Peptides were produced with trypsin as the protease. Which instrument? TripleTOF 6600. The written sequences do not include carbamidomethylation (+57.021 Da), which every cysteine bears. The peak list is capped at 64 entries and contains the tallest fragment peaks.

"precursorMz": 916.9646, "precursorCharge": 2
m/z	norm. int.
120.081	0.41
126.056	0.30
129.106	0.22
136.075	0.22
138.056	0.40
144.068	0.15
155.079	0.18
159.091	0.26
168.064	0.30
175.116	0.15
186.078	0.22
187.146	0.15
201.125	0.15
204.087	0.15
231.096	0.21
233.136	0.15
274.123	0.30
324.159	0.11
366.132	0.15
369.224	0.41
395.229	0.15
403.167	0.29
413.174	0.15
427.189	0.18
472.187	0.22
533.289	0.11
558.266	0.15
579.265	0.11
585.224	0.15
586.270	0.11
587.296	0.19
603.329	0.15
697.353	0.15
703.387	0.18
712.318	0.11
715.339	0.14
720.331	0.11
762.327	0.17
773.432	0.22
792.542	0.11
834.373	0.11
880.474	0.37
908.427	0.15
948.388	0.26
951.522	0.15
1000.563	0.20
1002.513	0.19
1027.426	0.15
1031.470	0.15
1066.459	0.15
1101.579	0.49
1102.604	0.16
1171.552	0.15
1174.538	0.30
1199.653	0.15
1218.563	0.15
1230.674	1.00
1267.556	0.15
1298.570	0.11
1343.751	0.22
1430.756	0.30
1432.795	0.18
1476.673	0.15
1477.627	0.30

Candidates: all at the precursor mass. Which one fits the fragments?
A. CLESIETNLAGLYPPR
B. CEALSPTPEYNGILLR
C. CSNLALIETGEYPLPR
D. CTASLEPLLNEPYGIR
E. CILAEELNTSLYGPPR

Answer: A (CLESIETNLAGLYPPR).

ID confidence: very strong
Annotated peaks:
1230.674	y11
1101.579	y10
369.224	y3
1430.756	y13
274.123	b2
403.167	b3
136.075	imm. Y
1343.751	y12
472.187	b4-H2O
773.432	y7
1000.563	y9
175.116	y1
1171.552	b11-NH3
908.427	prec-NH3 2+